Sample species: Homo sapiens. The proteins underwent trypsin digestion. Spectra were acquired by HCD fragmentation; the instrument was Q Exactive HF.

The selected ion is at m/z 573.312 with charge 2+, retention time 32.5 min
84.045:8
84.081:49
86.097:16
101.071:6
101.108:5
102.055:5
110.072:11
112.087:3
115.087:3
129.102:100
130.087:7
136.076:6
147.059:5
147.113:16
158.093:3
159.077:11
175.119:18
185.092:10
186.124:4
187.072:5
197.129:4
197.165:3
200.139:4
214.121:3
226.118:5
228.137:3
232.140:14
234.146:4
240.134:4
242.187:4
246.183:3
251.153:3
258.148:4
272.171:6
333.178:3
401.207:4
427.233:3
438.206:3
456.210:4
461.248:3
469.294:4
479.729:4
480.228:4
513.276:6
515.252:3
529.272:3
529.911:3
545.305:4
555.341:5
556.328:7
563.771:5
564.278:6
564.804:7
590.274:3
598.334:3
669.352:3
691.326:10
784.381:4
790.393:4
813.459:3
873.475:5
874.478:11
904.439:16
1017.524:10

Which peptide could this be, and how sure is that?
1. KLNVTEQE[+57.0215]K (0.85)
2. KLNVTE[+57.0215]QEK (0.05)

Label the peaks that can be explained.
y1: 147.113
y2: 333.178
y4: 590.274
y5: 691.326
y6: 790.393
y7: 904.439
y8: 1017.524
b2: 242.187
y1-H2O: 129.102
y1-NH3: 130.087
a1: 101.108
p-NH3++: 564.804
Imm-E-H2O: 84.045
Imm-K-NH3: 84.081
Imm-L/I: 86.097
Imm-Q: 101.071
Imm-E: 102.055

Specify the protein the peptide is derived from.
Alpha-enolase (ENO1, P06733), residues 81 to 89.

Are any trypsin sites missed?
1 found, after K1.